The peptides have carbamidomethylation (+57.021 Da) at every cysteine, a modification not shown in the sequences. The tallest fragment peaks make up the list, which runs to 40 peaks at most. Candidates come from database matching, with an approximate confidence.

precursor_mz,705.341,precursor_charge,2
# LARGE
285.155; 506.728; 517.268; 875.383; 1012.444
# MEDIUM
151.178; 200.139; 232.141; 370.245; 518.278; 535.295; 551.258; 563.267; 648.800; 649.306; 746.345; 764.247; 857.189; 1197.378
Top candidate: IGNIHENDGVEGR
Reliability: firm, 99%
Calculated monoisotopic mass: 1408.6695 Da | Bond coverage: 7 of 12 | Precursor neutral mass: 1408.667 Da | Residues whose order the peaks leave open: G2-N3, N7-D8, G9-E11, G12-R13
Peak labels: {"y2": 232.14, "b3": 285.16, "y9++": 506.73, "y5": 517.27, "b5-NH3": 518.28, "b5": 535.30, "y10++": 563.27, "y12++": 648.80, "y12++ M+1": 649.31, "y7": 746.35, "y8": 875.38, "y9": 1012.44}

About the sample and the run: Sample conditions: organism: Plasmodium falciparum. Cleaved with trypsin. The data were collected using HCD fragmentation.